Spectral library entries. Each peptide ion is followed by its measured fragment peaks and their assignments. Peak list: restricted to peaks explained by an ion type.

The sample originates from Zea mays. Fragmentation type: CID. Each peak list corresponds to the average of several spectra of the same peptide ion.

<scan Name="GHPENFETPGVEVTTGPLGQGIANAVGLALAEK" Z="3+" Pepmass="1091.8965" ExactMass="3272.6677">
<mz_values>460.268 531.306 701.408 706.389 706.889 789.353 800.476 811.323 811.454 817.865 826.870 839.967 871.508 890.489 912.370 931.937 960.448 985.553 1024.475 1052.986 1056.589 1086.210 1109.526 1145.045 1181.636 1226.694 1287.115</mz_values>
<intensity_values>0.37 0.59 1.00 0.30 0.39 0.36 0.42 0.36 0.60 0.29 0.31 0.54 0.27 0.33 0.84 0.50 0.29 0.52 0.57 0.26 0.77 0.61 0.67 0.33 0.38 0.37 0.29</intensity_values>
<ann>"y4" "y5" "y7" "y15²⁺" "y15²⁺ iso1" "b15-H2O²⁺" "y8" "b7" "y17²⁺" "b16-H2O²⁺" "b16²⁺" "y18²⁺" "y9" "y19²⁺" "b8" "b18²⁺" "b19²⁺" "y10" "b20²⁺" "b21²⁺" "y11" "prec-NH3³⁺" "b22²⁺" "b23²⁺" "y25²⁺" "y13" "b26²⁺"</ann>
</scan>
Certainty: near certain

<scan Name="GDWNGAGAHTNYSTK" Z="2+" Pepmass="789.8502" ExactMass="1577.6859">
<mz_values>335.187 473.168 498.245 553.755 584.203 610.776 612.286 695.307 703.813 712.251 713.336 780.835 781.325 850.390 866.339 921.431 967.385 978.451 1049.490 1050.489 1106.500 1220.550</mz_values>
<intensity_values>0.23 0.16 0.24 0.18 0.30 0.44 0.25 0.26 0.86 0.40 0.44 0.64 1.00 0.50 0.22 0.16 0.19 0.65 0.21 0.24 0.38 0.14</intensity_values>
<ann>"y3" "b4" "y4" "y11²⁺" "b6-NH3" "y12²⁺" "y5" "y13-NH3²⁺" "y13²⁺" "b8-NH3" "y6" "prec-H2O²⁺" "prec-NH3²⁺" "y7" "b9" "y8" "b10" "y9" "y10" "y10 iso1" "y11" "y12"</ann>
</scan>
Certainty: near certain